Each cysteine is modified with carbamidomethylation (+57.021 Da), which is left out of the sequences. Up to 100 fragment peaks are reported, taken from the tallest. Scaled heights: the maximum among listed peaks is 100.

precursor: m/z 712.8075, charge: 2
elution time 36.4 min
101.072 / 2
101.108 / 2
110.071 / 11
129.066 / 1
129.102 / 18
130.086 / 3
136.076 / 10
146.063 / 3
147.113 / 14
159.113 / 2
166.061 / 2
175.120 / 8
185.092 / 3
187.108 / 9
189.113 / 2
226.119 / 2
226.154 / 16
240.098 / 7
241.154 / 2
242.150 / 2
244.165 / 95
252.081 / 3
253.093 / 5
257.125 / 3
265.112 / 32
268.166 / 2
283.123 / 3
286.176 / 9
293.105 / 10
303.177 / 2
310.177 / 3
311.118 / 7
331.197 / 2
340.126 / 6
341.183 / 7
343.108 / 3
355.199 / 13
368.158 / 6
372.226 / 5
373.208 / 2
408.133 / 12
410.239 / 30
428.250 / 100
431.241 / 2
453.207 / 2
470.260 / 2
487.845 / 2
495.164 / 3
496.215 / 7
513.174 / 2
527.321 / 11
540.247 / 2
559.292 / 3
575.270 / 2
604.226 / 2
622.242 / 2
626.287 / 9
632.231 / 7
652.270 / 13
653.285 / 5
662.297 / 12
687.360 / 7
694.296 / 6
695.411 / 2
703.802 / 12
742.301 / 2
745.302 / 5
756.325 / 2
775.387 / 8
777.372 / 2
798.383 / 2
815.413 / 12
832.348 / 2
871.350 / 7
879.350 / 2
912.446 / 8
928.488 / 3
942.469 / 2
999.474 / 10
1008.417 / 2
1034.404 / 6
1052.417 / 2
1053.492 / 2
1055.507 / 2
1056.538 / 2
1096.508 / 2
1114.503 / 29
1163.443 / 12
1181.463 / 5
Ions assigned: 147.113 y1; 244.165 y2; 373.208 y3; 575.270 y5; 662.297 y6; 775.387 y7; 912.446 y8; 999.474 y9; 1114.503 y10; 626.287 y11++; 311.118 b2; 513.174 b4; 1052.417 b9; 1181.463 b10; 129.102 y1-H2O; 130.086 y1-NH3; 226.154 y2-H2O; 355.199 y3-H2O; 1096.508 y10-H2O; 293.105 b2-H2O; 408.133 b3-H2O; 495.164 b4-H2O; 632.231 b5-H2O; 745.302 b6-H2O; 832.348 b7-H2O; 1034.404 b9-H2O; 1163.443 b10-H2O; 146.063 a1; 283.123 a2; 703.802 prec-H2O++; 253.093 int HD; 340.126 int HDS; 453.207 int DSHL; 101.108 Imm-K; 110.071 Imm-H
Rank 1: [+42.0106]-MHDSHLSSDEPK
Conf.: 85%
Modified residues: acetylation on the N-terminus
Precursor error: -2.3 ppm
Matched intensity: 49%
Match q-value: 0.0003
From protein: Excitatory amino acid transporter 2 (Slc1a2, P43006)
Taxon: Mus musculus

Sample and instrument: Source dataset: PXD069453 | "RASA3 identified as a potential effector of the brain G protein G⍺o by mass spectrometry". The sample originates from Mus musculus. Recorded for this sample: material: whole brain lysate immunoprecipitate; treatment: control IgG IP; extract: gel plug in-gel tryptic digest. Cleavage enzyme: trypsin. Which instrument? Q Exactive Plus.